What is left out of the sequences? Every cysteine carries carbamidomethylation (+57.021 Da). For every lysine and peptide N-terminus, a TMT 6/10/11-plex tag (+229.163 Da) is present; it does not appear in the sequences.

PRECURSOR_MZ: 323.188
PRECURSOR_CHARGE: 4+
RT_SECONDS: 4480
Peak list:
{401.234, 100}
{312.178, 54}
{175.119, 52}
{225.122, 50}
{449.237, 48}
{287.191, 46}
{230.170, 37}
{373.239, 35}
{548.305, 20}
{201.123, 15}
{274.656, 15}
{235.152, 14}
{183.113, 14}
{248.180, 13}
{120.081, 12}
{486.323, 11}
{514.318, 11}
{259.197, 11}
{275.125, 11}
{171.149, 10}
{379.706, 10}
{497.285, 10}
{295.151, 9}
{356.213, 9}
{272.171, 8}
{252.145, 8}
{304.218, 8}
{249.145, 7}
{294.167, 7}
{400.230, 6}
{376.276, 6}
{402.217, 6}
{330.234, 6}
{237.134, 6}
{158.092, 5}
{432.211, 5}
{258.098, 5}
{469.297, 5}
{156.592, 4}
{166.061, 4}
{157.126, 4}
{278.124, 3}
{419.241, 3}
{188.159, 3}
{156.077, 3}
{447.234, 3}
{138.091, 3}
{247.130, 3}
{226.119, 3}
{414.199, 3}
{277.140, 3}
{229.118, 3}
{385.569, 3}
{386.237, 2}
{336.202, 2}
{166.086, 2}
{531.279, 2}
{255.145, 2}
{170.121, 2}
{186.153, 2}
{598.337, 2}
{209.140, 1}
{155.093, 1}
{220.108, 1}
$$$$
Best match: GNLEVVHHR
Est. probability: 0.99
Other candidates: n/a
Modified residues: only the fixed ones
Formula: C53[13C]4H93N18[15N]O15
Calculated monoisotopic mass: 1288.7203 Da
Backbone bonds with an ion: 7 of 8
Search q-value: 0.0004
Protein: Elongator complex protein 1 (ELP1, O95163)
Residues: 714-722
Species: Homo sapiens
Precursor neutral mass: 1288.723 Da
Residues whose order the peaks leave open: E4-V5
Peak identities:
y1: 175.119
y2: 312.178
y2^2: 156.592
y3: 449.237
y3^2: 225.122
y4: 548.305
y4^2: 274.656
b1: 287.191
b2: 401.234
b3: 514.318
y1-17: 158.092
y2-18: 294.167
y2-17: 295.151
y3-17: 432.211
y4-17: 531.279
y6-18^2: 379.706
a1: 259.197
a2: 373.239
a3: 486.323
int(EV-28): 201.123
int(VH-28): 209.140
int(EV): 229.118
int(VH): 237.134
int(HH-28): 247.130
int(HH): 275.125
int(VVH): 336.202
tag ion: 230.170

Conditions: This sample is of Homo sapiens origin. Conditions of this sample: material: lung tissue; clinical group: never-smoker lung adenocarcinoma without EGFR or ALK alteration; extract: tryptic peptides, high-pH reversed-phase fraction, global proteome; fraction: 8. Digestion enzyme: trypsin. The mass spectrometer used was Q Exactive, with HCD as the fragmentation method.